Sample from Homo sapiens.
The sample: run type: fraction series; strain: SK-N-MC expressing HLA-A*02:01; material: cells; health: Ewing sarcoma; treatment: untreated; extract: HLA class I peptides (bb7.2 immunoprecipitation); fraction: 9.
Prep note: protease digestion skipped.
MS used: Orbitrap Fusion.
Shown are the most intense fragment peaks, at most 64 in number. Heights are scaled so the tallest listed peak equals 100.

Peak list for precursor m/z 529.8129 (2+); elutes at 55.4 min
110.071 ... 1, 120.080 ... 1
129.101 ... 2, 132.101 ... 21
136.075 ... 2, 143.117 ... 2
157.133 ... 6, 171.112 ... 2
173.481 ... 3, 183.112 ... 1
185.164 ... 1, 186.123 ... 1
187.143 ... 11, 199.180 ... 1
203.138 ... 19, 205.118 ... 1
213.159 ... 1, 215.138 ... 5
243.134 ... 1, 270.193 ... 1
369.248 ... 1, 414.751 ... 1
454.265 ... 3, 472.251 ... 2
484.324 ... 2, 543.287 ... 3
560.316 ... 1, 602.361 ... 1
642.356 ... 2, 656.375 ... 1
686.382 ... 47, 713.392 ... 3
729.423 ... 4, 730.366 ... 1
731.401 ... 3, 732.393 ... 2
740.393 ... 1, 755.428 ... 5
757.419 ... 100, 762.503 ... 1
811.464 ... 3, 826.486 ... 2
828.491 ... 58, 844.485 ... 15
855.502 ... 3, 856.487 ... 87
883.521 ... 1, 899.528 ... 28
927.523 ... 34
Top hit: TLIRSDAVAL
Probability correct: 0.99
Mods: none
Formula: C46H83N13O15
Share of listed intensity explained: 89%
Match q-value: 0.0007
Source protein: Peroxisomal acyl-coenzyme A oxidase 1 (ACOX1, Q15067)
Organism: Homo sapiens
Precursor neutral mass: 1057.611 Da
Stretches of unproven order: T1-L2, S5-D6
Annotation: 132.10 is y1 | 143.12 is AV-28 internal | 171.11 is AV internal | 187.14 is a2 | 203.14 is y2 | 215.14 is b2 | 270.19 is IR internal | 472.25 is IRSD internal | 484.32 is b4 | 686.38 is b6 | 713.39 is y7-18 | 729.42 is a7 | 731.40 is y7 | 740.39 is b7-17 | 757.42 is b7 | 828.49 is a8 | 844.49 is y8 | 856.49 is b8 | 899.53 is a9 | 927.52 is b9